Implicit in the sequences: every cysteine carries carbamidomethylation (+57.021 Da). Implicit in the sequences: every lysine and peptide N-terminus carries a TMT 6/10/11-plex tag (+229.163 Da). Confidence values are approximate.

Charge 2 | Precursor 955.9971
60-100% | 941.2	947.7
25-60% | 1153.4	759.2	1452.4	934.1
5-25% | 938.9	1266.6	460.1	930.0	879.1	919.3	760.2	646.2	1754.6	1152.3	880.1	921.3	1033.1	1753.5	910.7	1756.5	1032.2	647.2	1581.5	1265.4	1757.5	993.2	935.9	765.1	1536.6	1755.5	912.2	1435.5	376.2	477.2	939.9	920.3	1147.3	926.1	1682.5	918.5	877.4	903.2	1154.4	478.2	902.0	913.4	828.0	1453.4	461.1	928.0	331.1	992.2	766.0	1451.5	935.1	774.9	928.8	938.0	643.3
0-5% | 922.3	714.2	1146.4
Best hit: TEWLCLNCQTK (secure, 99%)
Mods: only the fixed ones; Error: +0.0 ppm; Bond coverage: 9 of 10; Source protein: Protein bassoon (Bsn, O88737); Protein positions: 507-517; Species: Mus musculus; Measured neutral mass: 1909.980 Da
Matched peaks: 376.2 y1; 477.2 y2; 765.1 y4; 879.1 y5; 992.2 y6; 1152.3 y7; 1265.4 y8; 1451.5 y9; 331.1 b1; 460.1 b2; 646.2 b3; 759.2 b4; 919.3 b5; 1032.2 b6; 1146.4 b7; 947.7 precursor-17^2; 461.1 b2 isotope; 760.2 b4 isotope; 766.0 y4 isotope; 920.3 b5 isotope

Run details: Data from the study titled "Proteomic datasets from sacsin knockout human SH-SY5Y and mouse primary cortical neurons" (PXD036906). The sample was sourced from Mus musculus. The protease used was trypsin. Fragmentation | CID. Expect fragment mass errors of up to 0.5 m/z.